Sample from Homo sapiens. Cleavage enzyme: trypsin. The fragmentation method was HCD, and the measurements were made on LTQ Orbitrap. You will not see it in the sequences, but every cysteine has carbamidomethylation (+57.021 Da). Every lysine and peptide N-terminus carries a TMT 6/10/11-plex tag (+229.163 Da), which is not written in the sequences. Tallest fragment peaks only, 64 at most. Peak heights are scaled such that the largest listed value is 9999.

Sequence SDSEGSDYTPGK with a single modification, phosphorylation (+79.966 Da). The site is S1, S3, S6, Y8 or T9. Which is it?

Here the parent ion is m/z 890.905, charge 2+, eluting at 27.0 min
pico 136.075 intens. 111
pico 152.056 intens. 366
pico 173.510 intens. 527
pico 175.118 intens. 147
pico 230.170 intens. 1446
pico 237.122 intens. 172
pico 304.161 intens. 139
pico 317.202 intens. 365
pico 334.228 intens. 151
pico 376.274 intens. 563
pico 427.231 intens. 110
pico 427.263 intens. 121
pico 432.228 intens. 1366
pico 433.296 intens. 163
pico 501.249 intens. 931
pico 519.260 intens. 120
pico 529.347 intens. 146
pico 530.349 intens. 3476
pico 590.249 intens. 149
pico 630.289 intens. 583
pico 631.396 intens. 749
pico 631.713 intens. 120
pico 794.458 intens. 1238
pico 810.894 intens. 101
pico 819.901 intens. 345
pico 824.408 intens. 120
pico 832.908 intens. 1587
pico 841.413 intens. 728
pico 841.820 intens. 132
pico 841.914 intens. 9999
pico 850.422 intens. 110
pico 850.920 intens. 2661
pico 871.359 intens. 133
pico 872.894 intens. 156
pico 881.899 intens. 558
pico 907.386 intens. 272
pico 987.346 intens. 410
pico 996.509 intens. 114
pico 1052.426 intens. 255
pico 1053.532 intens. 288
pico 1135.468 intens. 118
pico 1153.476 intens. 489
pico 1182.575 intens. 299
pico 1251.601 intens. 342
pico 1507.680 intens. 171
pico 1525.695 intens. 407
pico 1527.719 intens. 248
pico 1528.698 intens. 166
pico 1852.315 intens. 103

Answer: S3 (SDS(ph)EGSDYTPGK). b1 at 317.202 and b2 at 432.228 can be explained by S3 but not by S1. The evidence from y7 at 996.509, y8 at 1053.532 and y9 at 1182.575 fits S3 and not S6. A fit to y5 at 794.458, b7 at 987.346 and y9 at 1182.575 is obtained with S3 and not with Y8.

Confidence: 99%
Peak assignments:
immonium Y	136.075
intact tag	230.170
b1	317.202
y1	376.274
b2	432.228
y2	433.296
b3-H3PO4	501.249
y3	530.349
b4-H3PO4	630.289
y4	631.396
y5	794.458
p-H3PO4^2+	841.914
p-H2O^2+	881.899
b7	987.346
y7	996.509
b8-H3PO4	1052.426
y8	1053.532
b9-H3PO4	1153.476
y9	1182.575
y10-H3PO4	1251.601